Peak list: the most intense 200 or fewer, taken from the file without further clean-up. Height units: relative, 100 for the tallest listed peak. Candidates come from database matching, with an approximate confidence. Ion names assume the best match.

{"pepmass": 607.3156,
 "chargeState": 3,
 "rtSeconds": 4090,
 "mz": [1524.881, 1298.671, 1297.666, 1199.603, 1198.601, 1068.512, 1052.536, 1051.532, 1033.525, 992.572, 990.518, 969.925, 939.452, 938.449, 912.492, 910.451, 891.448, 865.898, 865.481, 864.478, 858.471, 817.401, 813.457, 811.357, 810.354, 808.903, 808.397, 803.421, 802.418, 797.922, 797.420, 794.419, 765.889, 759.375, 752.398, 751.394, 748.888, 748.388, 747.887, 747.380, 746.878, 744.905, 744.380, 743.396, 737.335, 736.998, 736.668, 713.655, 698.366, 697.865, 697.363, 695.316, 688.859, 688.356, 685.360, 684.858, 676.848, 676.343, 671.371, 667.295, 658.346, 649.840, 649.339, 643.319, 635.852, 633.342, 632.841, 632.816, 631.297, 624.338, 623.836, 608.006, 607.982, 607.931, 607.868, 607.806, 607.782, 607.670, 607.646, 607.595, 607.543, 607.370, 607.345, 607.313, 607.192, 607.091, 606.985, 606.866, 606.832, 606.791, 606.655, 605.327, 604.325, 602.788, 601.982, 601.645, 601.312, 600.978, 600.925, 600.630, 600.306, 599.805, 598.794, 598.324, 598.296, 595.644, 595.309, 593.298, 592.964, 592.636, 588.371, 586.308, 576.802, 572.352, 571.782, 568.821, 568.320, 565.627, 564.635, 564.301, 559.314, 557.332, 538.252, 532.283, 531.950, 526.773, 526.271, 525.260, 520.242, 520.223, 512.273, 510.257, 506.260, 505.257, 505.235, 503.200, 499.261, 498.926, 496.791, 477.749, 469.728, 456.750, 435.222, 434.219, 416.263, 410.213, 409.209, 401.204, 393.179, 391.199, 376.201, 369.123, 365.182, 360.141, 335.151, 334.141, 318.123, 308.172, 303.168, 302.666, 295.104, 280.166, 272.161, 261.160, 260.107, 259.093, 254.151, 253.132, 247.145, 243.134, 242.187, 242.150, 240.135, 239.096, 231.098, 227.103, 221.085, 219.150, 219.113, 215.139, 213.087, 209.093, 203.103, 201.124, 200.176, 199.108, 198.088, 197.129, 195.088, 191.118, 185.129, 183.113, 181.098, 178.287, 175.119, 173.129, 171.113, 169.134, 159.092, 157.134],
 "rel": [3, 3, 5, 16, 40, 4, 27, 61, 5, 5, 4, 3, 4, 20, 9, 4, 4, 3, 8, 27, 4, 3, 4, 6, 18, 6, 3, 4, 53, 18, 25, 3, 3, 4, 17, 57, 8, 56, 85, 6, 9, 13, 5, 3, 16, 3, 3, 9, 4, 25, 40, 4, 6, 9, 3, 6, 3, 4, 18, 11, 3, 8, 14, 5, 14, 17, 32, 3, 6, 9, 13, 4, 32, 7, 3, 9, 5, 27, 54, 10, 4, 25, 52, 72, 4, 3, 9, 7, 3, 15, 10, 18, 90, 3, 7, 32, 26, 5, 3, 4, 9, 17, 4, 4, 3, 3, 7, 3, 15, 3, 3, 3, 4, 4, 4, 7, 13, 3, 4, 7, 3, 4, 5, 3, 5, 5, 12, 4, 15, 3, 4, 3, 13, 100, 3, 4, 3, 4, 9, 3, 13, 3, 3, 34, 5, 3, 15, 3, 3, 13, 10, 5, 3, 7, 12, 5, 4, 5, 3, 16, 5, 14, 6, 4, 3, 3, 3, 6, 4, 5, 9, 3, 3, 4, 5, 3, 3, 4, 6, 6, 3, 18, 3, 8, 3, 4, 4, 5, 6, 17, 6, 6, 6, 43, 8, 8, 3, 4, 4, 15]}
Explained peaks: 175.12 y1+ +R; 335.15 y2+ +C[+57.0215]; 434.22 y3+ +V; 505.26 y4+ +A; 253.13 y4++; 604.33 y5+ +V; 302.67 y5++; 751.39 y6+ +F; 376.20 y6++; 864.48 y7+ +L; 992.57 y8+ +K; 496.79 y8++; 568.32 y9++ +E[+14.0157]; 632.84 y10++ +E; 697.36 y11++ +E; 747.89 y12++ +T; 498.93 y12+++; 797.42 y13++ +V; 531.95 y13+++; 564.30 y14+++ +P; 227.10 b2+ +EP; 658.35 b11++; 743.40 b13++ +AV; 318.12 y2-NH3+; 559.31 y9-H2O++; 623.84 y10-H2O++; 688.36 y11-H2O++; 209.09 b2-H2O+; 409.21 b4-H2O+; 538.25 b5-H2O+; 667.30 b6-H2O+; 810.35 b7-H2O+; 938.45 b8-H2O+; 469.73 b8-H2O++; 1051.53 b9-H2O+; 526.27 b9-H2O++; 1198.60 b10-H2O+; 599.81 b10-H2O++; 1297.67 b11-H2O+; 649.34 b11-H2O++; 684.86 b12-H2O++; 199.11 a2+; 601.31 precursor-H2O+++; 601.65 precursor-NH3+++; 607.31 precursor+++; 169.13 int. PV-CO; 171.11 int. VA; 173.13 int. VT-CO; 183.11 int. VT-H2O; 197.13 int. PV; 201.12 int. VT; 203.10 int. TE-CO; 213.09 int. TE-H2O; 219.15 int. FV-CO; 231.10 int. TE; 242.19 int. KL; 247.15 int. FV; 254.15 int. E[+14.0157]K-H2O; 259.09 int. EE; 260.11 int. VC[+57.0215]; 261.16 int. LF; 272.16 int. E[+14.0157]K; 360.14 int. TEE; 401.20 int. EE[+14.0157]K; 503.20 int. TEEE[+14.0157]; 303.17 y5++ iso1; 410.21 b4-H2O+ iso1; 435.22 y3+ iso1; 499.26 y12+++ iso1; 506.26 y4+ iso1; 526.77 b9-H2O++ iso1; 532.28 y13+++ iso1; 564.64 y14+++ iso1; 568.82 y9++ iso1; 600.31 b10-H2O++ iso1; 601.98 precursor-NH3+++ iso1; 605.33 y5+ iso1; 624.34 y10-H2O++ iso1; 633.34 y10++ iso1; 649.84 b11-H2O++ iso1; 685.36 b12-H2O++ iso1; 688.86 y11-H2O++ iso1; 697.87 y11++ iso1; 698.37 y11++ iso2; 748.39 y12++ iso1; 748.89 y12++ iso2; 752.40 y6+ iso1; 797.92 y13++ iso1; 811.36 b7-H2O+ iso1; 865.48 y7+ iso1; 939.45 b8-H2O+ iso1; 1052.54 b9-H2O+ iso1; 1199.60 b10-H2O+ iso1; 1298.67 b11-H2O+ iso1
Candidate sequences: {"EPVTEEE[+14.0157]KLFVAVC[+57.0215]R": "90%"}
Mods: methylation on E7 and carbamidomethylation on C14; Theoretical neutral mass: 1818.9186 Da; Error: +3.5 ppm; Intensity explained: 63%; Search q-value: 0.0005; Taxon: Escherichia coli; Residues whose order the peaks leave open: none

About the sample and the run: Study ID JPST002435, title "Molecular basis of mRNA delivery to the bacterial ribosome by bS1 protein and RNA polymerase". The material is from Escherichia coli. Conditions of this sample: fraction: peptide SEC fraction 9. The peptides result from digestion with trypsin. The instrument in this experiment was Orbitrap Fusion Lumos; ions were fragmented by HCD.